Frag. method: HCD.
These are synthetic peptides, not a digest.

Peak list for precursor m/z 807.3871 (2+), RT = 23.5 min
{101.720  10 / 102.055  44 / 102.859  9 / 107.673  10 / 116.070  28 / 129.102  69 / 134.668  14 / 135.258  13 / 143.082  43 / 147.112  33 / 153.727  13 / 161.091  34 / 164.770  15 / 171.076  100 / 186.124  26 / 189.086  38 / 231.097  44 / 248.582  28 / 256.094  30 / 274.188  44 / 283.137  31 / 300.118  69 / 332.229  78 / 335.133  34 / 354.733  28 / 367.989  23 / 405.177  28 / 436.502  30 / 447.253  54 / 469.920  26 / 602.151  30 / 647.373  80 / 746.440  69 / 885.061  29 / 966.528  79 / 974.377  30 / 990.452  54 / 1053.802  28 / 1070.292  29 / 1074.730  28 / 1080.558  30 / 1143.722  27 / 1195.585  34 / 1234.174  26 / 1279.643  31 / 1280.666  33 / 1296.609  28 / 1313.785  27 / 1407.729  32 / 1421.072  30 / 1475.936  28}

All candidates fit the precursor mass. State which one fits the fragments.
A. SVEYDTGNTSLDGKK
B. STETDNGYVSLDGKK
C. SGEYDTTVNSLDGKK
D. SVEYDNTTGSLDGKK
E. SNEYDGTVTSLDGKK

(B)

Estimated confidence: very strong, 99%
Ions assigned: 147.112 = y1 +K, 332.229 = y3 +GK, 447.253 = y4 +D, 647.373 = y6 +SL, 746.440 = y7 +V, 966.528 = y9 +GY, 1080.558 = y10 +N, 1195.585 = y11 +D, 189.086 = b2 +ST, 129.102 = y1-H2O, 171.076 = b2-H2O, 300.118 = b3-H2O, 161.091 = a2, 335.133 = int NGY, 102.055 = imm E